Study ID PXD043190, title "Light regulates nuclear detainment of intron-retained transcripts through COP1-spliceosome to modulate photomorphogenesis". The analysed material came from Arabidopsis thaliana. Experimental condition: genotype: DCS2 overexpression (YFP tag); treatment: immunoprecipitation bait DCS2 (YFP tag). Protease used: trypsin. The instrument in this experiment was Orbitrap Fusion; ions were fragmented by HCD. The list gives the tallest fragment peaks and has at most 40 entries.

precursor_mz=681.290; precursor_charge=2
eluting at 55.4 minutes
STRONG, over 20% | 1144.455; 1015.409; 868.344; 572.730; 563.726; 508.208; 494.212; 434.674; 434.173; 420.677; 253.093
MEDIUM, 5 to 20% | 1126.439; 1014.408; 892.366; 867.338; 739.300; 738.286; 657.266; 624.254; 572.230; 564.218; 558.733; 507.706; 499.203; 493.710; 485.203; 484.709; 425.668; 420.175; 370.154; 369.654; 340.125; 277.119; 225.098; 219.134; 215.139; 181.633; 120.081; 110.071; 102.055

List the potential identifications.
DHSFHNEFEIS, probability 99%

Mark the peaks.
219.134 [y2], 253.093 [b2], 340.125 [b3], 624.254 [b5], 369.654 [b6(2+)], 867.338 [b7], 434.173 [b7(2+)], 1014.408 [b8], 507.706 [b8(2+)], 572.230 [b9(2+)], 225.098 [a2], 102.055 [immonium E], 110.071 [immonium H], 120.081 [immonium F]

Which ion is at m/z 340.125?
At m/z 340.125 the ion is b3, which denotes the first 3 residues (DHS), charge 1+.

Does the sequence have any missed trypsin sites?
The peptide contains none.

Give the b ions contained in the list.
b2, b3, b5, b6, b7, b8 and b9.